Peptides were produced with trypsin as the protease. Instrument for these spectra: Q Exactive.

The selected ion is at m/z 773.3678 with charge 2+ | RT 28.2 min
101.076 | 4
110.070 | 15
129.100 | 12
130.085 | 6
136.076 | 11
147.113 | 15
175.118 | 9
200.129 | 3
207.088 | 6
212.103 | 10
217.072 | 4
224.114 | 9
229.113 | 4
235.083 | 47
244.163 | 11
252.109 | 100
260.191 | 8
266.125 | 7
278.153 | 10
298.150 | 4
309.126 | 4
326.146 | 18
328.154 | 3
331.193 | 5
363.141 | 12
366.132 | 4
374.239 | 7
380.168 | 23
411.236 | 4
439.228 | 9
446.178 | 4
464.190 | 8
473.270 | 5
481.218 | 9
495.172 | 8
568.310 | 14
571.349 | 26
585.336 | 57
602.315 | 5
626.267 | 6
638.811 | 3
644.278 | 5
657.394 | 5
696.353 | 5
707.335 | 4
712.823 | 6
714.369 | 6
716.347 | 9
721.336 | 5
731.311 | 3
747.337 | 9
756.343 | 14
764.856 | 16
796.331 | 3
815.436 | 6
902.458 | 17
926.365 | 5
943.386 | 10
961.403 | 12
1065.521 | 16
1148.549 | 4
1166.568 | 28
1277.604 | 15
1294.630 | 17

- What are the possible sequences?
  NHQTYSTEPNNLK
Probability: 99%
Other contenders: none found

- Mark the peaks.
  - y1, 147.113
- y3, 374.239
- y5, 585.336
- y8, 902.458
- y9, 1065.521
- y10, 1166.568
- y11, 1294.630
- y12++, 716.347
- b2, 252.109
- b3, 380.168
- b4, 481.218
- b5, 644.278
- b6, 731.311
- b8, 961.403
- y1-NH3, 130.085
- y5-NH3, 568.310
- y10-H2O, 1148.549
- y11-NH3, 1277.604
- y11-H2O++, 638.811
- y12-H2O++, 707.335
- b2-NH3, 235.083
- b3-NH3, 363.141
- b4-NH3, 464.190
- b5-H2O, 626.267
- b8-H2O, 943.386
- a2, 224.114
- p-NH3++, 764.856
- internal PN, 212.103
- internal HQ, 266.125
- internal PNN, 326.146
- internal PNNL, 439.228
- imm H, 110.070
- imm Y, 136.076

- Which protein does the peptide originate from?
  Large ribosomal subunit protein eL28 (RCJMB04_34p20, Q5F346), residues 21 to 33.

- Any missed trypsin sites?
  No site was missed.

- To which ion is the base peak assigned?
  What appears at m/z 252.109 is b2, namely the first 2 residues (NH), charge 1+.